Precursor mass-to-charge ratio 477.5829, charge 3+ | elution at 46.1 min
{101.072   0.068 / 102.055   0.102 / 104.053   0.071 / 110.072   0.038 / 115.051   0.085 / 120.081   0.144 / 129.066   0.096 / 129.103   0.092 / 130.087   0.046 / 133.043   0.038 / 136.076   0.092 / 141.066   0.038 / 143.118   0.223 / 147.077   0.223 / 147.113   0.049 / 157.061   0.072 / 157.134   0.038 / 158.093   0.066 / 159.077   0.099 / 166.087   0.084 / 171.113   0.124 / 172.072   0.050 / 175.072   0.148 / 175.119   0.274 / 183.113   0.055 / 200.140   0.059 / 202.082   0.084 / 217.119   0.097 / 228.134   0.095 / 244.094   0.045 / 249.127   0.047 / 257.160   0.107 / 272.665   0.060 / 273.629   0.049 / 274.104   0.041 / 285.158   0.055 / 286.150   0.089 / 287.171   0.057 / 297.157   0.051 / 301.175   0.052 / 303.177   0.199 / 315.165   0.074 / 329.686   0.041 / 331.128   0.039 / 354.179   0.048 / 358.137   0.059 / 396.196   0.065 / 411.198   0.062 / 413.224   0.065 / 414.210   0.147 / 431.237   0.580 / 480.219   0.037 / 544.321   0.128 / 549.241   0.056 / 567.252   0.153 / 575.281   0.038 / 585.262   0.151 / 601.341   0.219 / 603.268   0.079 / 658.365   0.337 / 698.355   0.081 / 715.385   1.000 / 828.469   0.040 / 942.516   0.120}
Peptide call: DNTIGKEEIQQR
How sure: 0.90
Could also be: nothing close
PTMs: none
Molecular formula: C58H99N19O23
Monoisotopic mass: 1429.7161 Da
Precursor mass error: +7.5 ppm
Intensity explained: 35%
Bonds covered: 8 of 11
Measured neutral mass: 1429.727 Da
Cleavage: one end was not made by the enzyme
Order taken from the database: I4-K6
Interpreted peaks:
| m/z | ion |
|---|---|
| 101.07 | immonium Q |
| 102.06 | immonium E |
| 158.09 | y1-NH3 |
| 175.12 | y1 |
| 202.08 | a2 |
| 272.67 | y4^2+ |
| 286.15 | y2-NH3 |
| 303.18 | y2 |
| 315.17 | b6^2+ |
| 331.13 | b3 |
| 413.22 | y3-H2O |
| 414.21 | y3-NH3 |
| 431.24 | y3 |
| 544.32 | y4 |
| 601.34 | y10^2+ |
| 658.37 | y11^2+ |

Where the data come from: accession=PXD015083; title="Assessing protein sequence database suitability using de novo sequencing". Recorded for this sample: organism: Leucoraja erinacea (little skate); material: ampullae of Lorenzini hydrogel; extract: tryptic digest, MCX solid phase extraction. The protein sample was treated with trypsin for digestion. The spectra were recorded with HCD fragmentation.